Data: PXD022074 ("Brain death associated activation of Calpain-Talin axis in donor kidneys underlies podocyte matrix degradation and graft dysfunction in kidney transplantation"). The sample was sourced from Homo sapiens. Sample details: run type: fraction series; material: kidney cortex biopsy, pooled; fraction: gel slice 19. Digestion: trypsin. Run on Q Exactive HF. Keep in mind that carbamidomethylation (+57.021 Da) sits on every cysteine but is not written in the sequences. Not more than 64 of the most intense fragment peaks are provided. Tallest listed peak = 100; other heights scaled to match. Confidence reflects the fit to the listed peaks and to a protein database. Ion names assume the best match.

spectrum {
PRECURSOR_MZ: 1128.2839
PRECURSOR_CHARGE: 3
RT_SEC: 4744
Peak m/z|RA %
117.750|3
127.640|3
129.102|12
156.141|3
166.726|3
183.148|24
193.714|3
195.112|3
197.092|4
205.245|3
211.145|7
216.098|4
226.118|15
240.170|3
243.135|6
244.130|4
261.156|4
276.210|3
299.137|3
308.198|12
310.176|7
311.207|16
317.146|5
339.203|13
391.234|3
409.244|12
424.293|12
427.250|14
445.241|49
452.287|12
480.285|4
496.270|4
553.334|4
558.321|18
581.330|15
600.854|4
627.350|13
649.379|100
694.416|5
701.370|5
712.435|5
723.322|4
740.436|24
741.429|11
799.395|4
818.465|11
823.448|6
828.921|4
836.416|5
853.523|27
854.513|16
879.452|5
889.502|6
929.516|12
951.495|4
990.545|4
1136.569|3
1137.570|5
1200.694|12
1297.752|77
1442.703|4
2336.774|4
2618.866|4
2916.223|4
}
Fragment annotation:
ion	m/z
y1-H2O	129.10
int(PI-CO)	183.15
int(PP)	195.11
int(PI)	211.15
int(SQ)	216.10
b3	226.12
int(LE)	243.14
y3-NH3	244.13
y3	261.16
int(PSGG)	299.14
int(LPP)	308.20
a4	311.21
int(TSQ)	317.15
b4	339.20
int(PPLT)	409.24
a5	424.29
y5	445.24
b5	452.29
a6	553.33
y6	558.32
b6	581.33
y12++	600.85
int(PPLTAF)	627.35
y13++	649.38
b7	694.42
y8	818.47
b8	823.45
b14++	828.92
b15++	879.45
y9	889.50
y10	990.55
y12	1200.69
y13	1297.75
Assignment: AGPILELEQWIDKYTSQLPPLTAFILPSGGK
Posterior probability: 99%
Elemental formula: C159H248N36O45
Precursor error: +2.2 ppm
Intensity explained: 71%
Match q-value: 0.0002
Protein match: Corrinoid adenosyltransferase MMAB (MMAB, Q96EY8)
Residues: 147-177
Protein's organism: Homo sapiens
Measured neutral mass: 3381.830 Da
Stretches of unproven order: A1-P3, Q9-Y14, S16-L18, P20-L21, F24-I25, P27-S28, G29-K31